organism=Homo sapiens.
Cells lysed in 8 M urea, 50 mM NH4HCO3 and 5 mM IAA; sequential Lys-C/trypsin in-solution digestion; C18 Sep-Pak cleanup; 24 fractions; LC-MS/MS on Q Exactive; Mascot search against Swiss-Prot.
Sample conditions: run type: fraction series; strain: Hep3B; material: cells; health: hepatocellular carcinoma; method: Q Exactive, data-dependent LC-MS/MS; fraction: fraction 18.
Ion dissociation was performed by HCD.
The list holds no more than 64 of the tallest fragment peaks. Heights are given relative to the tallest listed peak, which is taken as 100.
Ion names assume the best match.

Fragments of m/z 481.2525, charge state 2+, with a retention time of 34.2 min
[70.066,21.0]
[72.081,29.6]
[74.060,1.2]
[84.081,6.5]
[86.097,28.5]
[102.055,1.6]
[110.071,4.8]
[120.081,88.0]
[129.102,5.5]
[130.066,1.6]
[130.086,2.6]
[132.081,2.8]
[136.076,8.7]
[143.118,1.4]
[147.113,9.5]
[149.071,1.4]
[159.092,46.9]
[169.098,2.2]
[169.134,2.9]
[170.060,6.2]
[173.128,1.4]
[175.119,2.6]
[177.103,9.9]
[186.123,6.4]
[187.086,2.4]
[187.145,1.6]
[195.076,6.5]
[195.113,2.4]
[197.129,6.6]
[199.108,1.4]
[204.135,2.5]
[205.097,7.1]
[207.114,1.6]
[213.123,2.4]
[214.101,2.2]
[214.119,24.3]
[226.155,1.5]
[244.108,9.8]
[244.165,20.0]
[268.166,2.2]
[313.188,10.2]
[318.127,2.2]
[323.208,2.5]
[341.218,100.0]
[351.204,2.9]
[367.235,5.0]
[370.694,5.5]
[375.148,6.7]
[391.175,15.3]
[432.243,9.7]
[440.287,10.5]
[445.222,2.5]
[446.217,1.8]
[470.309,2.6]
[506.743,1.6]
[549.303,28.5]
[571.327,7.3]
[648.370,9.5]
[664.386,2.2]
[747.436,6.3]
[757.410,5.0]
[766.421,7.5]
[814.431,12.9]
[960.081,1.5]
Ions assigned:
ion	m/z
y1	147.11
y2	244.17
y3	341.22
y4	440.29
y5	571.33
y6	757.41
y7	814.43
b2	205.10
b3	391.18
y1-H2O	129.10
y1-NH3	130.09
y2-H2O	226.16
y3-H2O	323.21
y6-NH3++	370.69
b2-H2O	187.09
a2	177.10
VP-CO internal	169.13
PP internal	195.11
VP internal	197.13
GW internal	244.11
WM internal	318.13
GWM internal	375.15
imm P	70.07
imm V	72.08
imm K-NH3	84.08
imm F	120.08
imm W	159.09
Best candidate: FGWMVPPK, firm, 99%
Modified residues: none
From protein: Delta(24)-sterol reductase (DHCR24, Q15392)
Residues: 355-362
Precursor neutral mass: 960.490 Da
Order not shown by the fragments: none